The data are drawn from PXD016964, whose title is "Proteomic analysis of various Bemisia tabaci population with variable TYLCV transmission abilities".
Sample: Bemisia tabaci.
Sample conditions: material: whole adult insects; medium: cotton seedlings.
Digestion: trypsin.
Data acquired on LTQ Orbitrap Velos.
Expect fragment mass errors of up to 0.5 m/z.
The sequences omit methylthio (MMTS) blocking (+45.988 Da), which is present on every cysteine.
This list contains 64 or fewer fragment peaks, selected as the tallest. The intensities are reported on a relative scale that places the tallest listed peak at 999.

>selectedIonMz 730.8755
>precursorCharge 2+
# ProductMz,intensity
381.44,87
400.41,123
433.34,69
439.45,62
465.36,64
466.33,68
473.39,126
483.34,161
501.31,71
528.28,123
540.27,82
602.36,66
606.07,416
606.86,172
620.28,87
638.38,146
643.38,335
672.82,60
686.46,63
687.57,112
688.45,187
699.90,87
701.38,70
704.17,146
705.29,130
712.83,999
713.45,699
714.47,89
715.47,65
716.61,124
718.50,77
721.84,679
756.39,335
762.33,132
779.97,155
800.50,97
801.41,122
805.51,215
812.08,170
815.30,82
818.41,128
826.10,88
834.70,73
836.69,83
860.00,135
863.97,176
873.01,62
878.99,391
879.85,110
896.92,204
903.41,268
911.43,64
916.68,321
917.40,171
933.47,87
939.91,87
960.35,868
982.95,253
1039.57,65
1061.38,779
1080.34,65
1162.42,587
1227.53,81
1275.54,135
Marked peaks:
- 528.28: y4
- 643.38: y5 +D
- 756.39: y6 +I
- 903.41: y7 +F
- 960.35: y8 +G
- 1061.38: y9 +T
- 1162.42: y10 +T
- 1275.54: y11 +L
- 638.38: y11++
- 501.31: b5
- 818.41: b8 +GFI
- 933.47: b9 +D
- 1080.34: b10 +F
- 1227.53: b11 +F
- 686.46: y12-H2O++
- 483.34: b5-H2O
- 540.27: b6-H2O
- 800.50: b8-H2O
- 801.41: b8-NH3
- 721.84: p-H2O++
Top candidate: ANLTTGFIDFFSK
Reliability: near certain
PTMs: none
Matched intensity: 42%
Cleavages seen: 10 of 12
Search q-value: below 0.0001
Protein match: Fatty acid desaturase domain-containing protein (BEMITA_LOCUS9699, A0A9P0ADX2)
Protein positions: 296-308
Taxon: Bemisia tabaci